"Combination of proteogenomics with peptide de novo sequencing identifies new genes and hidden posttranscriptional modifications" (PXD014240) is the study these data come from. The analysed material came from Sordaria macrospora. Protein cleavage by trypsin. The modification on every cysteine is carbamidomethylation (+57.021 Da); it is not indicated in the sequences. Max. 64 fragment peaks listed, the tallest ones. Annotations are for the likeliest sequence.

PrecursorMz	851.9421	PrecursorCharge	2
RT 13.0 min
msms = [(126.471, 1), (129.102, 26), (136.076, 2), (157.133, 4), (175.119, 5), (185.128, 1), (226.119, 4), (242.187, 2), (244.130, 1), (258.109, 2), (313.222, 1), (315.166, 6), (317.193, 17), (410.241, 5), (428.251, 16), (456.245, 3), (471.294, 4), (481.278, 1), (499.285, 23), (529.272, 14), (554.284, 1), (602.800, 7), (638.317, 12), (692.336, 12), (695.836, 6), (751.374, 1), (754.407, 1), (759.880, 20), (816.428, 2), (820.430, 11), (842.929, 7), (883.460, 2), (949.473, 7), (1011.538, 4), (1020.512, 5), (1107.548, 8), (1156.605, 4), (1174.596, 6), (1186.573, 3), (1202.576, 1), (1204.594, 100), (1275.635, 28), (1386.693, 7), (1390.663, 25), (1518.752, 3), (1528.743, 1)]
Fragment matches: 175.119 y1, 317.193 y3, 529.272 y5, 692.336 y6, 820.430 y7, 949.473 y8, 1020.512 y9, 1107.548 y10, 554.284 y10^2, 1204.594 y11, 602.800 y11^2, 1275.635 y12, 638.317 y12^2, 1390.663 y13, 695.836 y13^2, 1518.752 y14, 759.880 y14^2, 816.428 y15^2, 185.128 b2, 313.222 b3, 428.251 b4, 499.285 b5, 754.407 b8, 883.460 b9, 1011.538 b10, 1174.596 b11, 1386.693 b13, 1528.743 b15, 1186.573 y11-H2O, 751.374 y14-NH3^2, 410.241 b4-H2O, 481.278 b5-H2O, 1156.605 b11-H2O, 157.133 a2, 471.294 a5, 842.929 prec-H2O^2, 242.187 internal LK, 244.130 internal KD, 258.109 internal N(+0.98)AA, 315.166 internal KDA, 136.076 imm(Y)
Candidates:
1. ALKDAPSAEKYPN(+0.98)AAR, 0.99
Error: +0.6 ppm; Bond coverage: 13 of 15; Protein's organism: Sordaria macrospora